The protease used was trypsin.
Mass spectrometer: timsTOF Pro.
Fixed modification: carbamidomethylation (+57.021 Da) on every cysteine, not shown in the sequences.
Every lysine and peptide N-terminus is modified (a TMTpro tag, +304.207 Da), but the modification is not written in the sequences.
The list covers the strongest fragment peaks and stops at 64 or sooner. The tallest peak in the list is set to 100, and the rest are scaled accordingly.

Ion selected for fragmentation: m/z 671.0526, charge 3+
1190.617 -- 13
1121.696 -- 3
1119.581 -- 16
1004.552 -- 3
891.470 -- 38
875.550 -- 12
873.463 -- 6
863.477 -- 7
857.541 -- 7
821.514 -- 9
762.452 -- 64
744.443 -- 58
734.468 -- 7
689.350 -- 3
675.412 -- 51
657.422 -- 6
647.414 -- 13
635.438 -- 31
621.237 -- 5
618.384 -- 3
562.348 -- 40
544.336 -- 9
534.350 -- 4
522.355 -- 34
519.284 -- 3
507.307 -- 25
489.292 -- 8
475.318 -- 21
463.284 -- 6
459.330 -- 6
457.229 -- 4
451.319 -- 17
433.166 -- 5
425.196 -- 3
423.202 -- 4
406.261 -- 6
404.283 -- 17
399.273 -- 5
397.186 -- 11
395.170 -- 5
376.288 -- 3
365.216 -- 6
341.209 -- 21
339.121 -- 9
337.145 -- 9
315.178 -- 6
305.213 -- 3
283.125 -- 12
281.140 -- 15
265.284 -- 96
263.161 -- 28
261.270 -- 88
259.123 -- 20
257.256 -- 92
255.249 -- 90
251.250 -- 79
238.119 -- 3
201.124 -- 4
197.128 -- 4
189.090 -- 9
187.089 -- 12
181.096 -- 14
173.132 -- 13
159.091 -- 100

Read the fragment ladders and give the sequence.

Precursor m/z = 671.0526, charge = 3+, neutral mass = 2010.136 Da.

y ladder (C-terminus first), start = water + proton (19.018):
y1 451.319: +432.301 = K(+304.21)
y2 522.355: +71.036 = A
y3 635.438: +113.083 = L/I
y4 821.514: +186.076 = W
Difference between MH+ and the last y ion: 1189.63 = a gap that this step does not resolve

We read the b series from the N-terminus, starting from a proton (1.007):
b1 406.261: +405.254 = T with the terminal +304.21
b2 507.307: +101.046 = T
b? 891.470: +384.163 = a gap that this step does not resolve
b? 1004.552: +113.082 = L/I
b? 1119.581: +115.029 = D
b? 1190.617: +71.036 = A

Together the steps give TT<gap 384.163>LDAWLAK, with each open stretch written as its mass. Leu and Ile weigh the same, so both are written L.

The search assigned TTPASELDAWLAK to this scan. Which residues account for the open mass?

384.163 Da is PASE, whose residues add up to 384.164.
Whole peptide: calculated 2010.128 Da, measured 2010.136.

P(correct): 99%
Peak annotations:
immonium W 159.09
b6 891.47
y2 522.36
y3 635.44
b2 507.31
y1 451.32
b8 1119.58
b9 1190.62
y4 821.51
b2-H2O 489.29
a6 863.48
b6-H2O 873.46
b1 406.26
b7 1004.55
tag ion 305.21